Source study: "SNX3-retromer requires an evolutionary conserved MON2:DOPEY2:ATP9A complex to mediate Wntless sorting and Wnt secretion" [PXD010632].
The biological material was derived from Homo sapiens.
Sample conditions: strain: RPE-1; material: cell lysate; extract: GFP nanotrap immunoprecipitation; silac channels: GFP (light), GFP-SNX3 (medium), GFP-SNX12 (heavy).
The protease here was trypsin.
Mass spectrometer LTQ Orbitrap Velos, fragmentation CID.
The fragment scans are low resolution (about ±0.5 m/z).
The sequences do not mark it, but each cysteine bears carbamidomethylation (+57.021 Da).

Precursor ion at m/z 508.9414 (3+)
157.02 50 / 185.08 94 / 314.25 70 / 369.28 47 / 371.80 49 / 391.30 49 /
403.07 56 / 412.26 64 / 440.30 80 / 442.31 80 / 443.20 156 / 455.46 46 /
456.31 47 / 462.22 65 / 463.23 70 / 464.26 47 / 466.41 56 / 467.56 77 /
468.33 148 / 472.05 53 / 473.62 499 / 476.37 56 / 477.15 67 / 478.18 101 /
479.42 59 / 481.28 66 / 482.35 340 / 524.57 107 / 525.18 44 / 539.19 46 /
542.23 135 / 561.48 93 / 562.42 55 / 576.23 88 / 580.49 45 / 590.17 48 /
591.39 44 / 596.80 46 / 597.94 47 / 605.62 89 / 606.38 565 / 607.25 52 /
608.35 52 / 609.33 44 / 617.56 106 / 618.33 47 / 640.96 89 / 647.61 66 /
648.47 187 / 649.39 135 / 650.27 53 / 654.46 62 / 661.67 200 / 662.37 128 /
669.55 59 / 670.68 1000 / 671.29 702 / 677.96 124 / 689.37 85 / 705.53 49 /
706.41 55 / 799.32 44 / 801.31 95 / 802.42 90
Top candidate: ALEYLK(+8)QEVEER(+10)
Match confidence: firm
Elemental formula: C54[13C]12H107N11[15N]6O23 | Calculated monoisotopic mass: 1523.7950 Da | Precursor error: +4.8 ppm | Intensity explained: 40% | Bonds covered: 6 of 11 | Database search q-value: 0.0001 | Protein's organism: Homo sapiens | Order not fixed by the main ion series: A1-Y4, E10-R12
Assigned peaks: y3+ (443.20) | y4+ (542.23) | y5+ (671.29) | y6+ (799.32) | y7++ (468.33) | y8++ (524.57) | b4+ (477.15) | y1+ or b2+ (185.08) | y9++ or b10++ (606.38) | y10++ or b11++ (670.68)